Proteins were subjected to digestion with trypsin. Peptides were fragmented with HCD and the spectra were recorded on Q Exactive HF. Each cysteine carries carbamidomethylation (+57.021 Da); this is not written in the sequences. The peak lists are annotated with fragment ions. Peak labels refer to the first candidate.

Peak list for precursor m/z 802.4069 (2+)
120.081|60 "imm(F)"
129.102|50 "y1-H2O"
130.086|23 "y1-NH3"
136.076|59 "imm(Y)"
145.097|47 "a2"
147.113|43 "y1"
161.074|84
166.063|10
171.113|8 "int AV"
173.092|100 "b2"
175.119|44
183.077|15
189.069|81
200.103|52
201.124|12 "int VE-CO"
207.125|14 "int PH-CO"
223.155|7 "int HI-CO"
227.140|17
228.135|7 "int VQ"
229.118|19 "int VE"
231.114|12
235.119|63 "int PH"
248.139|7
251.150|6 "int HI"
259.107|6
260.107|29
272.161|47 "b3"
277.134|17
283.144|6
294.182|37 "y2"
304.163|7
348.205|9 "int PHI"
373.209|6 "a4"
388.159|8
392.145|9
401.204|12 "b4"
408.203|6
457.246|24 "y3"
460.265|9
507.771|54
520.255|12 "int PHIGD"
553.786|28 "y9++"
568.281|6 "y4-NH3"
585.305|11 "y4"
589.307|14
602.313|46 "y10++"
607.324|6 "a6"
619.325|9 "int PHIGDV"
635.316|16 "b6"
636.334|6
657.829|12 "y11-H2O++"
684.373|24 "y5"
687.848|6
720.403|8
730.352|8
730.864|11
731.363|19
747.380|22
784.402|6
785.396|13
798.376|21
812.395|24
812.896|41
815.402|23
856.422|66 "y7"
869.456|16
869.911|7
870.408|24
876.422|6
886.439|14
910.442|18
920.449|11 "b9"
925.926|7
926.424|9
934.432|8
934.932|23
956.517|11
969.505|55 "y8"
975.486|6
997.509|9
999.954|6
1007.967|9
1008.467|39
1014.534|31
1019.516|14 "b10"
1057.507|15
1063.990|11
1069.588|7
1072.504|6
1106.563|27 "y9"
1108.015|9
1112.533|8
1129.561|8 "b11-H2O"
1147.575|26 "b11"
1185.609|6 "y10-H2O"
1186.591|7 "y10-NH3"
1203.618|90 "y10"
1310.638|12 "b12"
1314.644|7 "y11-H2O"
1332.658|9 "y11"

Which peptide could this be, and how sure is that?
TAVEPHIGDVQYFK
P(correct): 0.99